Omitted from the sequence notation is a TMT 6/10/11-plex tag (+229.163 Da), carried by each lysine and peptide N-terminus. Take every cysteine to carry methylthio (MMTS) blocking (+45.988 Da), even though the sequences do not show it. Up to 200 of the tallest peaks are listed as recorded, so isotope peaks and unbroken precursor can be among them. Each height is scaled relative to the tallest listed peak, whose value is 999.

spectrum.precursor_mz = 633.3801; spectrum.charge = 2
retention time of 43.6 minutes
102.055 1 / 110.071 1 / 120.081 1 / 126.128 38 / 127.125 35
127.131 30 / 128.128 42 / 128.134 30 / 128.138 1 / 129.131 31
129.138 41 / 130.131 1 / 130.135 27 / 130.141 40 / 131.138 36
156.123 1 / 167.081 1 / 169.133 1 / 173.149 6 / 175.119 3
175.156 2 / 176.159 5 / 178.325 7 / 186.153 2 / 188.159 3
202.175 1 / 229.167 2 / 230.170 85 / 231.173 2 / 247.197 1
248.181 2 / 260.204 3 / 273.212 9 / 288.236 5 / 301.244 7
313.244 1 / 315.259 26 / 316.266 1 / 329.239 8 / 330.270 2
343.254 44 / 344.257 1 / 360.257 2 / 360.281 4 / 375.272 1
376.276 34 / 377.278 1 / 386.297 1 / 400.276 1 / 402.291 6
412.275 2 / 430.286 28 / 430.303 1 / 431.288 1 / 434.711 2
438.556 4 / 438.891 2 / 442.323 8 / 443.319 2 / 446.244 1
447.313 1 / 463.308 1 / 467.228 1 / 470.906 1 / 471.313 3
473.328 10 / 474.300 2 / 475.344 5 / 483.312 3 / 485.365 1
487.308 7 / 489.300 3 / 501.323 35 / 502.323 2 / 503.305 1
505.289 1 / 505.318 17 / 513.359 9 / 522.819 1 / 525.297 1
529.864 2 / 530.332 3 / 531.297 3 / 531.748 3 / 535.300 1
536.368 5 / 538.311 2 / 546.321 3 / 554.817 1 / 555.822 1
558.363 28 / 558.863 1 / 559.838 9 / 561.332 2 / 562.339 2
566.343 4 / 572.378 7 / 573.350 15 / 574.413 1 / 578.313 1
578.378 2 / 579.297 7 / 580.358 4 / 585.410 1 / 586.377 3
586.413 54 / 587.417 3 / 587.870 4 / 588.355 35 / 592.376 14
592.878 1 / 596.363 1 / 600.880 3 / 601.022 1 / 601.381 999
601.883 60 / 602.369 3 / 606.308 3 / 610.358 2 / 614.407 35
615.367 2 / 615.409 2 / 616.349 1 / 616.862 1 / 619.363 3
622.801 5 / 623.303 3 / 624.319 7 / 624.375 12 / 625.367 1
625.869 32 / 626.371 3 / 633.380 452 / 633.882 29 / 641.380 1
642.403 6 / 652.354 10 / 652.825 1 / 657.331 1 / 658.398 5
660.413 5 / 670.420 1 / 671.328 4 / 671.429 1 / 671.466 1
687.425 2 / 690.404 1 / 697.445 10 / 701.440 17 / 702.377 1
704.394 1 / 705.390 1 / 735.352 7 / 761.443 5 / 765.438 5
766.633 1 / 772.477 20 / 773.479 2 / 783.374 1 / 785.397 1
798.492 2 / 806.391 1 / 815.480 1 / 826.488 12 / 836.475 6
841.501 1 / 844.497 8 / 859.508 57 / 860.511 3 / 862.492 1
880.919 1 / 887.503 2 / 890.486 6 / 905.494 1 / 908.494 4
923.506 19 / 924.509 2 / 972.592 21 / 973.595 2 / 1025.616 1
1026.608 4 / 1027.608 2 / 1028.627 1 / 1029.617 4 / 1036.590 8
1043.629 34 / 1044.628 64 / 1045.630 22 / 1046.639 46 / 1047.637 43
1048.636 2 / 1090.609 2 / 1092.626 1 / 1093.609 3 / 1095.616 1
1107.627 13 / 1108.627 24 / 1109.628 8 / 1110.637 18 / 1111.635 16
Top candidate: LSAIM[+15.9949]EK
Match confidence: strong
Alternatives: none close
Formula: C50[13C]8H102N10[15N]2O16S
Monoisotopic mass: 1264.7467 Da
Error: -0.8 ppm
Share of listed intensity explained: 77%
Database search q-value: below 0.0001
Observed mass: 1264.746 Da
Stretches of unproven order: none
Peak annotations: 376.276 y1 | 505.318 y2 | 652.354 y3 | 765.438 y4 | 836.475 y5 | 923.506 y6 | 343.254 b1 | 430.286 b2 | 501.323 b3 | 614.407 b4 | 761.443 b5 | 890.486 b6 | 487.308 y2-H2O | 588.355 y3-CH4SO | 701.440 y4-CH4SO | 772.477 y5-CH4SO | 859.508 y6-CH4SO | 905.494 y6-H2O | 412.275 b2-H2O | 483.312 b3-H2O | 697.445 b5-CH4SO | 826.488 b6-CH4SO | 315.259 a1 | 402.291 a2 | 473.328 a3 | 586.413 a4 | 862.492 a6 | 601.381 precursor-CH4SO 2+ | 624.375 precursor-H2O 2+ | 633.380 precursor 2+ | 102.055 E immonium | 230.170 intact tag | 126.128 tag reporter | 127.125 tag reporter | 127.131 tag reporter | 128.128 tag reporter | 128.134 tag reporter | 128.138 tag reporter | 129.131 tag reporter | 129.138 tag reporter | 130.131 tag reporter | 130.135 tag reporter | 130.141 tag reporter | 131.138 tag reporter | 231.173 intact tag 13C | 344.257 b1 13C | 377.278 y1 13C | 431.288 b2 13C | 502.323 b3 13C | 587.417 a4 13C | 601.883 precursor-CH4SO 2+ 13C | 615.409 b4 13C | 633.882 precursor 2+ 13C | 773.479 y5-CH4SO 13C | 860.511 y6-CH4SO 13C | 924.509 y6 13C

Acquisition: The specimen is from Mus musculus. Recorded for this sample: strain: C57BL/6J; material: quadriceps muscle; extract: TiO2 phosphopeptide enrichment (acetyl-lysine flow-through); sex: female; mixed groups: young, aged, aged + Corylin, pooled reference. Proteins were proteolysed with trypsin. Note that the instrument was Orbitrap Fusion Lumos.